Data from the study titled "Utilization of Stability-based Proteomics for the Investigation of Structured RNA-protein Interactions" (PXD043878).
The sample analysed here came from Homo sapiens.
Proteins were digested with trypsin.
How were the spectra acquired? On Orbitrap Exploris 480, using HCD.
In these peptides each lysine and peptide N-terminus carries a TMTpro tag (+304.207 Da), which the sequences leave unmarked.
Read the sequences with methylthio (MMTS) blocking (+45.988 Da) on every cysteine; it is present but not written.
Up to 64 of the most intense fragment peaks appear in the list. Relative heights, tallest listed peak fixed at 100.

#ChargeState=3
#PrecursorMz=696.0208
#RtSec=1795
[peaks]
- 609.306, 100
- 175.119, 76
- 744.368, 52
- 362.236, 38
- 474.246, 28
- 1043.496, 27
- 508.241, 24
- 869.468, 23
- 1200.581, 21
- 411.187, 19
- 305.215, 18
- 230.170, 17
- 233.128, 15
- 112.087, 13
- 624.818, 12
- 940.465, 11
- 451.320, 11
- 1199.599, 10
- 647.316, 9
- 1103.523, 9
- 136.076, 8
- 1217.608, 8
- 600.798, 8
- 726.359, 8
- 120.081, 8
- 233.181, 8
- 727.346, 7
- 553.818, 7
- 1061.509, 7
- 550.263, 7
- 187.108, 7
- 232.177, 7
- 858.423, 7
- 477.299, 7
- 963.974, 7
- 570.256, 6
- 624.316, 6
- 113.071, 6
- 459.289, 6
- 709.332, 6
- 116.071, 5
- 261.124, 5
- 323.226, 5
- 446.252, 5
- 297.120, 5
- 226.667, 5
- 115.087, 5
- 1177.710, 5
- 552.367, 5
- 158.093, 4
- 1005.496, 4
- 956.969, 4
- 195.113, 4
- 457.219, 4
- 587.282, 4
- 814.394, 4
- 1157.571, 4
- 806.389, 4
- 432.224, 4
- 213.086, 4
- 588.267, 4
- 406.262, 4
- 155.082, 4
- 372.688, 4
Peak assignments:
- 175.12: y1 +R
- 550.26: y4 +PYD
- 647.32: y5 +P
- 744.37: y6 +P
- 372.69: y6++
- 1217.61: y10
- 609.31: y10++
- 814.39: y14++
- 362.24: b1 +G
- 459.29: b2 +P
- 869.47: b6
- 158.09: y1-NH3
- 726.36: y6-H2O
- 727.35: y6-NH3
- 940.47: y8-NH3
- 1103.52: y9-NH3
- 1199.60: y10-H2O
- 1200.58: y10-NH3
- 600.80: y10-NH3++
- 195.11: internal-PP
- 213.09: internal-DP
- 233.13: internal-PY-CO
- 261.12: internal-PY
- 411.19: internal-PPTD
- 474.25: internal-PYGR
- 508.24: internal-PPPTD
- 570.26: internal-PPPYD
- 112.09: immonium R-NH3
- 136.08: immonium Y
- 305.22: intact tag
Best hit: GPPPTDPYGRPPPYDR (highly likely)
PTMs: only the fixed ones
Theoretical neutral mass: 2085.0604 Da
Explained intensity: 71%
Bonds covered: 7 of 15
Taxon: Homo sapiens
Neutral mass: 2085.041 Da
Residues the ladder does not order: P3-D6, P7-R10, P13-D15